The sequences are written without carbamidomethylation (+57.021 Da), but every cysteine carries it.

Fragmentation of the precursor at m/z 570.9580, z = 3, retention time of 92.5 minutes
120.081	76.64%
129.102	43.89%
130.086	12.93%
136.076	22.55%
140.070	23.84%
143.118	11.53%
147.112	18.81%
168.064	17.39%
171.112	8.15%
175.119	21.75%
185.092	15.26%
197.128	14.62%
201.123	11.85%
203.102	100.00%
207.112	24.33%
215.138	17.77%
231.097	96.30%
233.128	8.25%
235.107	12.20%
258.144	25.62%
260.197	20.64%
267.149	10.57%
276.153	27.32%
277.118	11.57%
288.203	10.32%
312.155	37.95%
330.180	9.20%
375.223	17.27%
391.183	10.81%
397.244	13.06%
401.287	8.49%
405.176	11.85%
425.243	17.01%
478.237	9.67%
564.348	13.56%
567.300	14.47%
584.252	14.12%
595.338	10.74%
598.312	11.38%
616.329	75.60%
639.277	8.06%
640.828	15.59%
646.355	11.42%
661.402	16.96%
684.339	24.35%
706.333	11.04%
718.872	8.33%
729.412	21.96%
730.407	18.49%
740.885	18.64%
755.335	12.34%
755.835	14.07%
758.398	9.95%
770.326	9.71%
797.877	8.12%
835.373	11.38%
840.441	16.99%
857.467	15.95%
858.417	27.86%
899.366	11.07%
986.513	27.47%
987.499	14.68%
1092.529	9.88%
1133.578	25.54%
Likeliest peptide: TELSFFEQLPKDEK
Match probability: 0.99
Molecular formula: C78H119N17O26; Theoretical neutral mass: 1709.8512 Da; Precursor error: +0.6 ppm; Matched intensity: 57%; Bonds covered: 11 of 13; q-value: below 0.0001; Protein: HPr kinase/phosphorylase (hprK, A0ABM5M1I9); Position in protein: 58-71; Species: Bacillus atrophaeus; Observed mass: 1709.852 Da
Interpreted peaks: 203.102: a2 | 231.097: b2 | 120.081: imm. F | 616.329: y5 | 129.102: y1-H2O | 986.513: y8 | 276.153: y2 | 258.144: y2-H2O | 1133.578: y9 | 684.339: y11^2 | 207.112: int. SF-CO | 729.412: y6 | 147.112: y1 | 740.885: y12^2 | 840.441: y7-NH3 | 857.467: y7 | 640.828: y10^2 | 567.300: y9^2 | 130.086: y1-NH3 | 235.107: int. SF | 201.123: int. LS | 405.176: int. FEQ | 277.118: int. FE | 598.312: y5-H2O | 391.183: y3

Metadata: Sample source (organism): Bacillus atrophaeus ATCC 9372. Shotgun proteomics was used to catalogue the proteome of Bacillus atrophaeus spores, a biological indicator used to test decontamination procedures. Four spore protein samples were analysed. Experimental condition: strain: ATCC 9372; material: spores; extract: SDS-PAGE single band, trypsin digest. Protease: trypsin. Data acquired on Q Exactive HF.